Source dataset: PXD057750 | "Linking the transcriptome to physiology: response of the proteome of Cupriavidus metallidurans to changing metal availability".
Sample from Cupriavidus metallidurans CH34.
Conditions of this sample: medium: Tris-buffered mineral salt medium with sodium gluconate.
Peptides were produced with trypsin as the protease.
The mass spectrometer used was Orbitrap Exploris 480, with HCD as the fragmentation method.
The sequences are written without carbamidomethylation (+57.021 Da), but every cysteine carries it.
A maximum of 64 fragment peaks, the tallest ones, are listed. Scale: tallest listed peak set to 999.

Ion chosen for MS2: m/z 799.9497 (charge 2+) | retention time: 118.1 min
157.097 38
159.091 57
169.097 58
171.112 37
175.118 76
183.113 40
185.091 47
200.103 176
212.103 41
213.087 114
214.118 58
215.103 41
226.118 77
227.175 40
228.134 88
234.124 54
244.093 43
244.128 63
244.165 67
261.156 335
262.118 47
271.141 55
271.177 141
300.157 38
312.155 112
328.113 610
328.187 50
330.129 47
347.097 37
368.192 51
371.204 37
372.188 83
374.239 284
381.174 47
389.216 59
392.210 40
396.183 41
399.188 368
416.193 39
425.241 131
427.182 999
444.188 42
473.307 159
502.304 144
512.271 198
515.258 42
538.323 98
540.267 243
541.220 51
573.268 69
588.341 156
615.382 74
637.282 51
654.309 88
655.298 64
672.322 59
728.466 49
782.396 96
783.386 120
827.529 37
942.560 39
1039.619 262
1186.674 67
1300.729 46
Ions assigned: 200.103: b3, 228.134: int AGV, 244.128: y2-NH3, 261.156: y2, 271.141: int GVN, 312.155: int PDV, 328.187: int DVL, 371.204: y3-H2O, 372.188: y3-NH3, 389.216: y3, 396.183: b5-NH3, 425.241: int PDVL, 502.304: y4, 538.323: int PDVLI, 615.382: y5, 728.466: y6, 827.529: y7, 942.560: y8, 1039.619: y9, 1186.674: y10, 1300.729: y11
Rank 1: AAGVNFPDVLIIQNK
Estimated probability: 0.99
Intensity explained: 29% | Protein: NADPH:quinone oxidoreductase (Rmet_2119, Q1LLH8) | Residues: 73-87 | Species: Cupriavidus metallidurans